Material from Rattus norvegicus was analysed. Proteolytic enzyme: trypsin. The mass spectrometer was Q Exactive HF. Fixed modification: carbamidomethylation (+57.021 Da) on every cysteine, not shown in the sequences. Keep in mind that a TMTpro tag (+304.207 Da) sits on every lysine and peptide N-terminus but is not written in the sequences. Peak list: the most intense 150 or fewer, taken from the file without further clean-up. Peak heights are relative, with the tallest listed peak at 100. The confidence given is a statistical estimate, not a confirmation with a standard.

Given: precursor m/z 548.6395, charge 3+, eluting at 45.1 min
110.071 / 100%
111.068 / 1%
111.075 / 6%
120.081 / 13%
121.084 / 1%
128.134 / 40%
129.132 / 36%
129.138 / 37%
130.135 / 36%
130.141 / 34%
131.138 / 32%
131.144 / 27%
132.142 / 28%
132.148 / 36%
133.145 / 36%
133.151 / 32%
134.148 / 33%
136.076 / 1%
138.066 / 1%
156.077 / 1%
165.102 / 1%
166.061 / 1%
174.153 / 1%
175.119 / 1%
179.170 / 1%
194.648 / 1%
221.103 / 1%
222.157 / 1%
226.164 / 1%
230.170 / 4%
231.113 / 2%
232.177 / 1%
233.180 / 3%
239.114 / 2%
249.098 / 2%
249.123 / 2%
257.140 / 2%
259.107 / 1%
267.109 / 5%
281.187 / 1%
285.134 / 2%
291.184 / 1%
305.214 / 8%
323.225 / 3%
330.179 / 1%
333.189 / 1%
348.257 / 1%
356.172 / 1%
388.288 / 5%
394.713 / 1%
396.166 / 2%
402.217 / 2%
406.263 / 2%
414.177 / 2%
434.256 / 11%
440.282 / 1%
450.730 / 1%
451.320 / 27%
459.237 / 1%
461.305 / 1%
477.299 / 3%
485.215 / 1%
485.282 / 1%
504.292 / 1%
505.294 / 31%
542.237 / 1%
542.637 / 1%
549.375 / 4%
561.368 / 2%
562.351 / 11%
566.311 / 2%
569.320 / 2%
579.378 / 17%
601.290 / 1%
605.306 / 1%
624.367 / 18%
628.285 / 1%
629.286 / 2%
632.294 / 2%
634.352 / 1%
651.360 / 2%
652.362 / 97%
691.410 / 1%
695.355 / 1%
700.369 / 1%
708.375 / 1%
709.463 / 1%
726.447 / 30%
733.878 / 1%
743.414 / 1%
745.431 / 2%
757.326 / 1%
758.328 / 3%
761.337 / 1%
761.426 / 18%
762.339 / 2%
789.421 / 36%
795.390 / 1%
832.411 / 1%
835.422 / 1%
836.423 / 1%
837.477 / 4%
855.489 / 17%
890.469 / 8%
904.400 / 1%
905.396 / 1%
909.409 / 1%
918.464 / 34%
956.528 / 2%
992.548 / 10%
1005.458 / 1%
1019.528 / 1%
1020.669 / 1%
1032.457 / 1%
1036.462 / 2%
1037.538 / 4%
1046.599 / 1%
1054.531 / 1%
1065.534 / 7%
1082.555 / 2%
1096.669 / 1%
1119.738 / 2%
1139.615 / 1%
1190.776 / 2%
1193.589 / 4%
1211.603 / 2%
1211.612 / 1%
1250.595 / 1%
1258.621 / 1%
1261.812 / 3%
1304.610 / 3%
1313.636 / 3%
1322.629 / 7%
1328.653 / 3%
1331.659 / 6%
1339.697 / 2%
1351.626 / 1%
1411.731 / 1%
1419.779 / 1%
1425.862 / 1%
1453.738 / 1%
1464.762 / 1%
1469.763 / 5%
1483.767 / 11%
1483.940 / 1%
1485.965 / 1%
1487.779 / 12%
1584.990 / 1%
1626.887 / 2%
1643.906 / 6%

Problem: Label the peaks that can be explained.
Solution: {"451.320": "y(1)", "226.164": "y(1)^2+", "579.378": "y(2)", "726.447": "y(3)", "855.489": "y(4)", "992.548": "y(5)", "1139.615": "y(6)", "434.256": "b(1)", "505.294": "b(2)", "652.362": "b(3)", "789.421": "b(4)", "918.464": "b(5)", "1065.534": "b(6)", "1193.589": "b(7)", "561.368": "y(2)-H2O", "562.351": "y(2)-NH3", "837.477": "y(4)-H2O", "634.352": "b(3)-H2O", "450.730": "b(5)-H2O^2+", "406.263": "a(1)", "477.299": "a(2)", "624.367": "a(3)", "761.426": "a(4)", "890.469": "a(5)", "1037.538": "a(6)", "542.637": "prec-H2O^3+", "1643.906": "prec", "239.114": "HE-CO internal", "249.098": "HE-H2O internal", "257.140": "FH-CO internal", "267.109": "HE internal", "285.134": "FH internal", "356.172": "AFH internal", "396.166": "FHE-H2O internal", "414.177": "FHE internal", "485.215": "AFHE internal", "542.237": "HEFQ internal", "110.071": "imm. H", "120.081": "imm. F", "305.214": "whole tag", "128.134": "reporter", "129.132": "reporter", "129.138": "reporter", "130.135": "reporter", "130.141": "reporter", "131.138": "reporter", "131.144": "reporter", "132.142": "reporter", "132.148": "reporter", "133.145": "reporter", "133.151": "reporter", "134.148": "reporter", "111.075": "imm. H iso1", "121.084": "imm. F iso1"}

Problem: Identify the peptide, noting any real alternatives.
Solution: EAFHEFQK
Chance of being right: 99%

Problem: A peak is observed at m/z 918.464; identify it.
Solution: m/z 918.464 is b(5): the first 5 residues (EAFHE), charge 1+.

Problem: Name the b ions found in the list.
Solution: b1, b2, b3, b4, b5, b6 and b7.

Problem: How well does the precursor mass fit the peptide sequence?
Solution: Using the theoretical m/z of 548.6394, one obtains an error of +0.1 ppm.